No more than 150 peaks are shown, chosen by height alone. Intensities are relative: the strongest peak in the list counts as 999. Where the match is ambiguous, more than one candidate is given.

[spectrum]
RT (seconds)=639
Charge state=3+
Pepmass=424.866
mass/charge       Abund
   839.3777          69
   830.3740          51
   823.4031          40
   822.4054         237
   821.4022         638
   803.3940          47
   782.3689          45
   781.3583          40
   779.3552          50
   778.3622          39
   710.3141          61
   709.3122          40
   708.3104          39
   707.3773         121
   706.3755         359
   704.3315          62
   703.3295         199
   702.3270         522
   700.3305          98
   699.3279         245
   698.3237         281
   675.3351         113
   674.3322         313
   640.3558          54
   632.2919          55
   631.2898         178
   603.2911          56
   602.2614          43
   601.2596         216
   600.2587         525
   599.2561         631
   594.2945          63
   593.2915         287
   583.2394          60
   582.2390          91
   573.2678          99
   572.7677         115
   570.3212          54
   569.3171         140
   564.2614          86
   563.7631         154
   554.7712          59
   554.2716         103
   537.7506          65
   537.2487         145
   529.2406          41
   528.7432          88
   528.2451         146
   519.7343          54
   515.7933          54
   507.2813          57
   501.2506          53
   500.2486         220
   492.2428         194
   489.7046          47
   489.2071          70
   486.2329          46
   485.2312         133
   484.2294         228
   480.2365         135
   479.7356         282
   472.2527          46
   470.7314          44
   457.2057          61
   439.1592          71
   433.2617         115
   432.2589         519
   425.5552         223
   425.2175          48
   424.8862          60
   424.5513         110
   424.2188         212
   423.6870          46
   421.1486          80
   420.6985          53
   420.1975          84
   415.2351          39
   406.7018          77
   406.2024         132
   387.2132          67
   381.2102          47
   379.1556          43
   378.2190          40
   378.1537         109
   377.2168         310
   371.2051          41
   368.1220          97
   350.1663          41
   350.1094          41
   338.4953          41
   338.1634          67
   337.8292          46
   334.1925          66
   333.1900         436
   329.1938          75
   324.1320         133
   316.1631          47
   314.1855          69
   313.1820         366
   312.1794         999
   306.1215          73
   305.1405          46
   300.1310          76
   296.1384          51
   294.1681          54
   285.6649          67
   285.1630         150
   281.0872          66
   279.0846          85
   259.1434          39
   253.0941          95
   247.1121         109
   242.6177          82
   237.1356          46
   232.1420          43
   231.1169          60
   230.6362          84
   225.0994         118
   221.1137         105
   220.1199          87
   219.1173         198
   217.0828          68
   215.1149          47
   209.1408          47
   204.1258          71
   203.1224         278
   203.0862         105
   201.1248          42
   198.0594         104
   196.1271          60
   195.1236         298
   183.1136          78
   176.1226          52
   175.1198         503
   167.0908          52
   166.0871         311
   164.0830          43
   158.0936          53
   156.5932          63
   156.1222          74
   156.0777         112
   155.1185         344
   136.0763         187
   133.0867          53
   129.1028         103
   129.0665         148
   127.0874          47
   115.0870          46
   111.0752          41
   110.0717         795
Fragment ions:
mz,ion
175.12,y1
377.22,y3
492.24,y4
593.29,y5
706.38,y6
821.40,y7
479.74,y8++
537.25,y9++
572.77,y10++
129.07,b2
781.36,b8
158.09,y1-NH3
259.14,y2-NH3
803.39,y7-H2O
470.73,y8-H2O++
528.25,y9-H2O++
563.76,y10-H2O++
324.13,internal-AN[Deamidated]H
368.12,internal-N[Deamidated]HD
439.16,internal-AN[Deamidated]HD
110.07,H immonium
111.08,H immonium iso1
176.12,y1 iso1
378.22,y3 iso1
480.24,y8++ iso1
528.74,y9-H2O++ iso1
529.24,y9-H2O++ iso2
537.75,y9++ iso1
564.26,y10-H2O++ iso1
573.27,y10++ iso1
594.29,y5 iso1
707.38,y6 iso1
822.41,y7 iso1
823.40,y7 iso2
Best candidate: GAAN[Deamidated]HDLTDTTR (99%)
Mods: deamidation on N4 | Elemental formula: C50H81N17O22 | Theoretical neutral mass: 1271.5742 Da | Share of listed intensity explained: 29% | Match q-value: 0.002 | Species: Homo sapiens | Order not fixed by the main ion series: G1-A2

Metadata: The specimen is from Homo sapiens. Sample conditions: strain: RPMI8226; material: myeloma cell line immunoprecipitate; genotype: transfected with HA-EZH2 plasmid; treatment: anti-HA immunoprecipitation (bait HA-EZH2); extract: anti-HA immunoprecipitate, SDS-PAGE gel band, trypsin digest. Enzyme used for proteolysis: trypsin. Tandem mass spectra were obtained on LTQ Orbitrap by means of HCD fragmentation.